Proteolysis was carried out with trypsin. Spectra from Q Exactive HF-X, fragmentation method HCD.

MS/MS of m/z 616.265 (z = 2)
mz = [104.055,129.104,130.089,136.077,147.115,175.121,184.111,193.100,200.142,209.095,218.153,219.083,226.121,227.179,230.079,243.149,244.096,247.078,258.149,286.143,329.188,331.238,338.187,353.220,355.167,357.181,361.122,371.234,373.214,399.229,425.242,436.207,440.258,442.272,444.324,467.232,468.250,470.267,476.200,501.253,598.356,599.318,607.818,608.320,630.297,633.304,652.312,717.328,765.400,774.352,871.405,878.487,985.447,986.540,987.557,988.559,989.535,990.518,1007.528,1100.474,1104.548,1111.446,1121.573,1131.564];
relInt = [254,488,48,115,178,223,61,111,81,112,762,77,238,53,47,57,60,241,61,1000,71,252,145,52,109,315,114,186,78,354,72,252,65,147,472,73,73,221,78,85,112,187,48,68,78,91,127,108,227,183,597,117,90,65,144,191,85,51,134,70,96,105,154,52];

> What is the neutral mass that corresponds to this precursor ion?
1230.515 Da. Working: subtract the proton mass 1.00728 from the m/z, then multiply by 2.

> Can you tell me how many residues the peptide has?
10 residues long.

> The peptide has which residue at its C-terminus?
Arginine (R)

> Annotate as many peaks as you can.
ion	m/z
y1 +R	175.121
y2 +Y	338.187
y3 +E	467.232
y4 +Y	630.297
y5 +S	717.328
y6 +G	774.352
y7 +P	871.405
y7++	436.207
y8 +N	985.447
y9 +D	1100.474
b2 +MD	247.078
b3 +N	361.122
a2	219.083
M immonium	104.055
Y immonium	136.077

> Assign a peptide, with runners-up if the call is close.
1) MDNPGSYEYR (confident, 99%)